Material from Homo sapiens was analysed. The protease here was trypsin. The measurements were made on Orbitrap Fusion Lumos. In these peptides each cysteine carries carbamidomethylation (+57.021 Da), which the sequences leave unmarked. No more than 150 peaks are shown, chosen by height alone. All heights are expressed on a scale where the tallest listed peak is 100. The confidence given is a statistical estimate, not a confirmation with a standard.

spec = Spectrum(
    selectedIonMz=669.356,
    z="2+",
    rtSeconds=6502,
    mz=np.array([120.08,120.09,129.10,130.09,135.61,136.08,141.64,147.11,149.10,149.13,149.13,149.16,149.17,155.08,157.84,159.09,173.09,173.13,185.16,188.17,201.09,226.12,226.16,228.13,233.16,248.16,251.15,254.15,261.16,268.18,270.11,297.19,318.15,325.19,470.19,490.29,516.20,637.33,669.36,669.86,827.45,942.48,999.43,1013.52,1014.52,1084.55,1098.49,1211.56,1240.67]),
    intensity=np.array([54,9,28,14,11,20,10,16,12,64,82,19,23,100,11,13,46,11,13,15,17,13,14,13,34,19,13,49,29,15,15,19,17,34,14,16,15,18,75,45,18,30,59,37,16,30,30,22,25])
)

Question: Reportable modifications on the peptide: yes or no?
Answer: None.

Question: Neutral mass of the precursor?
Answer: 1336.697 Da, where the mass equals 2 times (m/z − 1.00728).

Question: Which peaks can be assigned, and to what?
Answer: y1 (147.11) | y2 (248.16) | y4 (490.29) | y7 (827.45) | y8 (942.48) | y9 (1013.52) | y10 (1084.55) | b2 (155.08) | b3 (254.15) | b4 (325.19) | y1-H2O (129.10) | y1-NH3 (130.09) | a3 (226.16) | a4 (297.19) | int GVA (228.13) | y9 isotope (1014.52)

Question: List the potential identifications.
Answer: PGVAADLSHIETK (99%)

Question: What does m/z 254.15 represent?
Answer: The ion observed at m/z 254.15 is b3. It represents the first 3 residues (PGV), charge 1+.